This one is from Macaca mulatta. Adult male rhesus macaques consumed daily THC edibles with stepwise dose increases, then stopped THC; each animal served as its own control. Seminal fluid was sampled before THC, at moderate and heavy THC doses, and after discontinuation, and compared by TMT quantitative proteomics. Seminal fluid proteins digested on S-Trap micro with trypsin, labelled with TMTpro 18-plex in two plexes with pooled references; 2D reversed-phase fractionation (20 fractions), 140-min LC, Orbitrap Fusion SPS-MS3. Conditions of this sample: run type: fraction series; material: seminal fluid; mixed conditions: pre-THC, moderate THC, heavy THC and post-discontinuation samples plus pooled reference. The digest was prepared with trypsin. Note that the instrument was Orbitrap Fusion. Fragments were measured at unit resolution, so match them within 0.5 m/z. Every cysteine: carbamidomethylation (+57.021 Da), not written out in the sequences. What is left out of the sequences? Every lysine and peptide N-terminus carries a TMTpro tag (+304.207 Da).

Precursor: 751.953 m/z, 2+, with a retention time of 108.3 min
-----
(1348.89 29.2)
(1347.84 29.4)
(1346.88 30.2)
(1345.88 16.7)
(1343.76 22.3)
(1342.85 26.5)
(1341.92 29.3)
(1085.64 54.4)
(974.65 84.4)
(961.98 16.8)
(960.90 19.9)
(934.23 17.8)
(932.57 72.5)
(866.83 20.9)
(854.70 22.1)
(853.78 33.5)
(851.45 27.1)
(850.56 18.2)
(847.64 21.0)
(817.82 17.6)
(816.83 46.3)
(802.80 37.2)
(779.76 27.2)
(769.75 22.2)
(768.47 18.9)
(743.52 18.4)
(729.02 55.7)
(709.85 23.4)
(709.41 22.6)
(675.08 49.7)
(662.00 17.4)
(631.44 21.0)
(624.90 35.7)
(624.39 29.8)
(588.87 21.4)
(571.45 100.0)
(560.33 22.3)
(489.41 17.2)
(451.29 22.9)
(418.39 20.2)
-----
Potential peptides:
- LAAAWDALIVR 0.99
Calculated monoisotopic mass: 1501.8941 Da | Intensity explained: 25% | Backbone bonds with an ion: 5 of 10 | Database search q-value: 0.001 | Observed mass: 1501.891 Da | Order not fixed by the main ion series: W5-D6, A7-R11
Marked peaks: 418.39 (b1); 489.41 (b2); 560.33 (b3); 571.45 (y5); 631.44 (b4); 932.57 (b6); 1085.64 (y10)